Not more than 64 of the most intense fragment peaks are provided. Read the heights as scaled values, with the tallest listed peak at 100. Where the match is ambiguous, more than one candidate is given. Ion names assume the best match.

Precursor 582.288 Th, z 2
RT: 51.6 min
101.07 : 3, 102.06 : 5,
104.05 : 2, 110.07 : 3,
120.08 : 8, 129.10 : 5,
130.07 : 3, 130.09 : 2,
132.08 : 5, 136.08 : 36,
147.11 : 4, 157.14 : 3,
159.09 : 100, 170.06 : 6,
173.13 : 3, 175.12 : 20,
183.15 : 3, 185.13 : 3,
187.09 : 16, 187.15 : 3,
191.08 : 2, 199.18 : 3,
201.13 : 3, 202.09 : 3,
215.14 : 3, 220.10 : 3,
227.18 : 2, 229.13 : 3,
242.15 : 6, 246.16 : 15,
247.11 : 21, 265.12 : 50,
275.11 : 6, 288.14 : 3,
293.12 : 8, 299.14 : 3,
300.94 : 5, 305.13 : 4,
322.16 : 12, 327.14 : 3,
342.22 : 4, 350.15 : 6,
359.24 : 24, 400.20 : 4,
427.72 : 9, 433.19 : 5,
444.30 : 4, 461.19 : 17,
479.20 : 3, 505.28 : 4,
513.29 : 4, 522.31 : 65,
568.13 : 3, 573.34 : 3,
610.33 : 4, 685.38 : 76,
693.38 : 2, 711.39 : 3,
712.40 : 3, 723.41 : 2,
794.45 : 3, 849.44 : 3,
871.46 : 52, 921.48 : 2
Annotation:
mz,ion
175.12,y1 +R
246.16,y2 +A
359.24,y3 +L
522.31,y4 +Y
685.38,y5 +Y
871.46,y6 +W
293.12,b2 +EY
479.20,b3 +W
229.13,y2-NH3
342.22,y3-NH3
505.28,y4-NH3
427.72,y6-NH3²⁺
275.11,b2-H2O
461.19,b3-H2O
102.06,a1
265.12,a2
157.14,LA-CO internal
185.13,LA internal
299.14,YY-CO internal
322.16,YW-CO internal
327.14,YY internal
350.15,YW internal
136.08,imm(Y)
159.09,imm(W)
Call: EYWYYLAR (prob. 99%)
Modified residues: none; Formula: C58H74N12O14; Theoretical neutral mass: 1162.5447 Da; Order taken from the database: E1-Y2
Looks chimeric with: VYHLPTIQAIQTYAK/3 at m/z 582.67, with y1 147.11, b3 400.20, b4 513.29, y5 610.33, b6 711.39, y6 723.41, y7 794.45

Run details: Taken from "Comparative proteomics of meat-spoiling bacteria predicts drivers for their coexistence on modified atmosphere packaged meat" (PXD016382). The digestion used trypsin. Mass spectrometer Q Exactive HF-X, fragmentation HCD.